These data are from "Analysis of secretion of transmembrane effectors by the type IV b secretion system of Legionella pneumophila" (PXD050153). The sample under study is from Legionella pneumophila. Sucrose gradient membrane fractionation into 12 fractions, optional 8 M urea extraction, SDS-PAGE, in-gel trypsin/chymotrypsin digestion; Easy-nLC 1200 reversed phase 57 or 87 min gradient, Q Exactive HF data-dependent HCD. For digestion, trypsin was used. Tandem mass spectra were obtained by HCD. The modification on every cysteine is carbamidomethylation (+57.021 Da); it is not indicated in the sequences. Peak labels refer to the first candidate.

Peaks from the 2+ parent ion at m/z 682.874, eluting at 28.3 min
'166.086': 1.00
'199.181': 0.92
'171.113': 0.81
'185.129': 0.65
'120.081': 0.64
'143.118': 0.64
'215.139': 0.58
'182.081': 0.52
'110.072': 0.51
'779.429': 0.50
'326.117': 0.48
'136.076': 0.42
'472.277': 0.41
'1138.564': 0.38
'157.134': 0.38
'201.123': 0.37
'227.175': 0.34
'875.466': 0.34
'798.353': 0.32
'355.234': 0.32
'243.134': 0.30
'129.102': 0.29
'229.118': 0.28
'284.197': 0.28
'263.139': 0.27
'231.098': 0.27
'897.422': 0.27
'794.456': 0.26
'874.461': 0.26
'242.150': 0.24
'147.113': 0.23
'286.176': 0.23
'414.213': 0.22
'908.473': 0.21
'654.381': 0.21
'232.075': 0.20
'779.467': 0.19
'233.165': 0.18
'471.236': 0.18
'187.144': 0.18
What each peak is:
110.072 imm H
120.081 imm F
166.086 y1
199.181 a2
227.175 b2
242.150 int IGA
284.197 b3
355.234 b4
798.353 y7
897.422 y8
1138.564 y11
Best hit: IIGAIVHETGHAF
Match probability: 90%
Alternative assignments: none
Modifications: none
Molecular formula: C63H97N17O17
Matched intensity: 34%
Bond coverage: 6 of 12
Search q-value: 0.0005
Cleavage: one end was not made by the enzyme
Stretches of unproven order: H7-A12